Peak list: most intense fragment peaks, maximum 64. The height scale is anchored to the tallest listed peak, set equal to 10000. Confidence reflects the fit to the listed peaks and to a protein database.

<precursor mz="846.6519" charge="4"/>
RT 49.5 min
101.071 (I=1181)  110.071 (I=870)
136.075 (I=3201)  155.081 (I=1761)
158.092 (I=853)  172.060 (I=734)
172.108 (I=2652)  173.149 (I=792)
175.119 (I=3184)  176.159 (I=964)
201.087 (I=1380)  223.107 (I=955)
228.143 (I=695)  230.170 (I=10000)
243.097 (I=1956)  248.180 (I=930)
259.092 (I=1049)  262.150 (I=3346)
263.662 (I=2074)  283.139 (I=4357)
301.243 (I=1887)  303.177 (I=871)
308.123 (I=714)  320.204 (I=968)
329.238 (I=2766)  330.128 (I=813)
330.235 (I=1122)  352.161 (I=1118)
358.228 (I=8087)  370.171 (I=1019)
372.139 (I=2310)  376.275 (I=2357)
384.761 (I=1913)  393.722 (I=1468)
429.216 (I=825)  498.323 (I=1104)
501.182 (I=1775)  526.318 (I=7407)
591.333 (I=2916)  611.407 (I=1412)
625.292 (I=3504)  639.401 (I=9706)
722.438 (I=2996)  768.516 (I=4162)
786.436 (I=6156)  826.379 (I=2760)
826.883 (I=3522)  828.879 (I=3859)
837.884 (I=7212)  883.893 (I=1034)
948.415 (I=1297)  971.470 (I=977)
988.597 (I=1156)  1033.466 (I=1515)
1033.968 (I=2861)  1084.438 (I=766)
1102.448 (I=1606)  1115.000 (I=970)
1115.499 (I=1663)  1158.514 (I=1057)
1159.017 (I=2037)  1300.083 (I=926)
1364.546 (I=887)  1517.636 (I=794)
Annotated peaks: 175.119 [y1 +R], 262.150 [y2 +S], 625.292 [y5 +FSE], 826.379 [y12^2], 883.893 [y13^2 +D], 948.415 [y14^2 +E], 1033.466 [y16^2 +GL], 1115.000 [y17^2 +Y], 1158.514 [y18^2 +S], 358.228 [b1 +[+229.1629]-Q], 526.318 [b3 +PA], 639.401 [b4 +I], 786.436 [b5 +M[+15.9949]], 158.092 [y1-NH3], 722.438 [b5-CH4SO], 330.235 [a1], 498.323 [a3], 611.407 [a4], 283.139 [internal PGQ], 308.123 [internal SYG], 370.171 [internal PGQS], 429.216 [internal PAIM[+15.9949]], 101.071 [imm. Q], 136.075 [imm. Y], 230.170 [cleaved tag], 826.883 [y12^2 M+1], 1033.968 [y16^2 M+1], 1115.499 [y17^2 M+1], 1159.017 [y18^2 M+1]
Proposed peptides:
1. [+229.1629]-QPAIM[+15.9949]PGQSYGLEDGSC[+57.0215]SYK[+229.1629]DFSESR - 99%
Mods: a TMT 6/10/11-plex tag on the N-terminus, oxidation on M5, carbamidomethylation on C17 and a TMT 6/10/11-plex tag on K20 | Theoretical neutral mass: 3382.5852 Da | Precursor mass error: -2.0 ppm | Bonds covered: 13 of 25 | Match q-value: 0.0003 | Protein match: Heterogeneous nuclear ribonucleoprotein L (Hnrnpl, Q8R081) | Taxon: Mus musculus | Measured neutral mass: 3382.578 Da

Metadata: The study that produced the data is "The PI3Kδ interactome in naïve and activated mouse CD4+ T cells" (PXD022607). This sample is of Mus musculus origin. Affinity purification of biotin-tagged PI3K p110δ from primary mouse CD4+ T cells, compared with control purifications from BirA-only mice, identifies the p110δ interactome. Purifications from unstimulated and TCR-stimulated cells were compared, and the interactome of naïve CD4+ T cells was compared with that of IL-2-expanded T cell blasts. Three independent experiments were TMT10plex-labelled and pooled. The sample: material: CD4+ T cell blasts; extract: streptavidin affinity purification; mixed: p110δ-AviTag vs control pull-down, unstimulated vs TCR-stimulated. Proteolysis was carried out with trypsin. Instrument: Q Exactive Plus (fragmentation by HCD).